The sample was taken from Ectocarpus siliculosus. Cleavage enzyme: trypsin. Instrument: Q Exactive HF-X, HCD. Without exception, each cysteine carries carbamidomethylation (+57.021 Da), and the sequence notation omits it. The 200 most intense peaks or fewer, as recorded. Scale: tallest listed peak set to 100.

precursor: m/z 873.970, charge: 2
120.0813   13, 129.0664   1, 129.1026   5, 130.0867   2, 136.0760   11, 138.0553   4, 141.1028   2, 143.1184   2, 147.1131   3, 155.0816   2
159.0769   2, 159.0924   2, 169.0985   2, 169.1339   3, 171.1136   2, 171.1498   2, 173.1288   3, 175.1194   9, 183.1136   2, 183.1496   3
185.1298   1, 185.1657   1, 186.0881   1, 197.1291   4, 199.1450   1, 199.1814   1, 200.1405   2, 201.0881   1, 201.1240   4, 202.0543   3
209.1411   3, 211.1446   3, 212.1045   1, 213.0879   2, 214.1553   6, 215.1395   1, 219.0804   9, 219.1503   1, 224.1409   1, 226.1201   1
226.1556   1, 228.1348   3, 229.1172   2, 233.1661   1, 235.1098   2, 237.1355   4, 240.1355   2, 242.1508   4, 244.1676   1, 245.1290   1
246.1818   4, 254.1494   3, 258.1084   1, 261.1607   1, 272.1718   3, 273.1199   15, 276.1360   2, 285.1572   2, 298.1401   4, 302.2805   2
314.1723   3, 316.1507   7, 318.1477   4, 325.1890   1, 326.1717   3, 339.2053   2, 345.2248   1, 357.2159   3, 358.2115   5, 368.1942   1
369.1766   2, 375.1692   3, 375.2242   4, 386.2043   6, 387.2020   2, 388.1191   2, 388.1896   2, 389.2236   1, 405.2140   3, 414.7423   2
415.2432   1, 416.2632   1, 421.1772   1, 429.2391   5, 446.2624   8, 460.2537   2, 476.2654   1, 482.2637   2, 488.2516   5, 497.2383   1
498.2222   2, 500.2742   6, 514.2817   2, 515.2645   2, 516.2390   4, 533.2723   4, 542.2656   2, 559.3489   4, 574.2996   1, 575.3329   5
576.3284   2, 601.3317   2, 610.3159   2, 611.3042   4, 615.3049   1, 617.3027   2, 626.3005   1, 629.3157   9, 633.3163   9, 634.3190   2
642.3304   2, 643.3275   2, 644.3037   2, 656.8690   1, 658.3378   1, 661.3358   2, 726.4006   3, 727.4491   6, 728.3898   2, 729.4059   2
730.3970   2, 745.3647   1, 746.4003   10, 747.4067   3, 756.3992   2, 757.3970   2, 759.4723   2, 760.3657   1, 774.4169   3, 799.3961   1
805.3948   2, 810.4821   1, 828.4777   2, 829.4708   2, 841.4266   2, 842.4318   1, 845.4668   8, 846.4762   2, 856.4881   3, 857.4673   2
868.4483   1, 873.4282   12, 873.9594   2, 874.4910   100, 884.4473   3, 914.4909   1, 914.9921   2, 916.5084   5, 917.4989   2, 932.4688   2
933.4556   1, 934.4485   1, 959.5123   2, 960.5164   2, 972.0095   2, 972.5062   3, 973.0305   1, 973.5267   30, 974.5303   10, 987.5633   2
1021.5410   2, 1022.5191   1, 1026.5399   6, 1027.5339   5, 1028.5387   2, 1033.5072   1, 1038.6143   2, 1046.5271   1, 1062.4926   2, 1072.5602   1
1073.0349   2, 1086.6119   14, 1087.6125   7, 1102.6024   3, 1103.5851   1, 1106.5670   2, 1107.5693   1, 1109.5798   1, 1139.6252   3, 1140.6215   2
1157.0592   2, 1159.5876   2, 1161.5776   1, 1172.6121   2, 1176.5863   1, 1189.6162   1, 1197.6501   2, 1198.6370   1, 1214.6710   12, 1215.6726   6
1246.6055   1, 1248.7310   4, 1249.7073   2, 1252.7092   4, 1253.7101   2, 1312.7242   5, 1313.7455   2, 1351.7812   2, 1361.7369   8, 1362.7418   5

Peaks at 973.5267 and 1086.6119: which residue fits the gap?
Gap of 113.0852 observed, consistent with residue mass 113.0841 for leucine or isoleucine (L/I).

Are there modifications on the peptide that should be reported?
Modifications to report: none.

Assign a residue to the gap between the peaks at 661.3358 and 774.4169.
With a residue mass of 113.0841, leucine or isoleucine (L/I) matches the gap of 113.0811.

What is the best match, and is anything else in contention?
TGNLFQLGAVLGCAAVR
Chance of being right: 0.99

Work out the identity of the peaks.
{"175.1194": "y1", "345.2248": "y3", "416.2632": "y4", "633.3163": "y6", "746.4003": "y7", "845.4668": "y8", "916.5084": "y9", "973.5267": "y10", "1086.6119": "y11", "1214.6710": "y12", "1361.7369": "y13", "159.0769": "b2", "273.1199": "b3", "386.2043": "b4", "533.2723": "b5", "661.3358": "b6", "774.4169": "b7", "1197.6501": "y12-NH3", "729.4059": "y14-NH3^2", "368.1942": "b4-H2O", "369.1766": "b4-NH3", "515.2645": "b5-H2O", "643.3275": "b6-H2O", "644.3037": "b6-NH3", "756.3992": "b7-H2O", "757.3970": "b7-NH3", "358.2115": "a4", "228.1348": "GAV internal", "242.1508": "LGA internal", "285.1572": "GNL internal", "120.0813": "immonium F", "634.3190": "y6+i", "747.4067": "y7+i", "846.4762": "y8+i", "974.5303": "y10+i", "1087.6125": "y11+i", "1215.6726": "y12+i", "1362.7418": "y13+i"}

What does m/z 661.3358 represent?
Ion: b6. m/z: 661.3358. Corresponds to the first 6 residues (TGNLFQ), charge 1+.

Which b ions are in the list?
b2, b3, b4, b5, b6 and b7.